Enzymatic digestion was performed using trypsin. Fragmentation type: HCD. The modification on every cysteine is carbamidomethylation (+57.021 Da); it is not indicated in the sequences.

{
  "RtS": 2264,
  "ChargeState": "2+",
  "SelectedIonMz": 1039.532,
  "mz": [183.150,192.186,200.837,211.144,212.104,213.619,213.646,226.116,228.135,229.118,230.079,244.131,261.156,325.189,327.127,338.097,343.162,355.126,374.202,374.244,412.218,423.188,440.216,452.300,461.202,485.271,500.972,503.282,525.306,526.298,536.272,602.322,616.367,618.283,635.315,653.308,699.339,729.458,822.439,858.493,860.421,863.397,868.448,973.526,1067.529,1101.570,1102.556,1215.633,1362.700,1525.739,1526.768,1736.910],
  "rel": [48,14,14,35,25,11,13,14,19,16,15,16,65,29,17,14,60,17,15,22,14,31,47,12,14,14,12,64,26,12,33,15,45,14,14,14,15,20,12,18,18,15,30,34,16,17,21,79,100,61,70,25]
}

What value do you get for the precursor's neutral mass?
2077.049 Da, obtained as 2 × (m/z − 1.00728).

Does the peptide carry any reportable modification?
No reportable modification.

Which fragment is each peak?
y11: 1362.700
y10: 1215.633
y2: 261.156
y4: 503.282
y12: 1525.739
b3: 343.162
int PL-CO: 183.150
b4: 440.216
y5: 616.367
int PL: 211.144
y8: 973.526
b5-NH3: 536.272
b4-NH3: 423.188
y14²⁺: 868.448
int NPL: 325.189
int NP: 212.104
y3: 374.244
y6: 729.458
int LN: 228.135
y7: 858.493
y9: 1101.570
int DNP: 327.127
b2: 229.118
y2-NH3: 244.131
int DN: 230.079
b6-NH3: 699.339
int PLYFN: 635.315
y4-H2O: 485.271
a4: 412.218

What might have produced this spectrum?
LDNPLYFNQDEIIELNK [firm]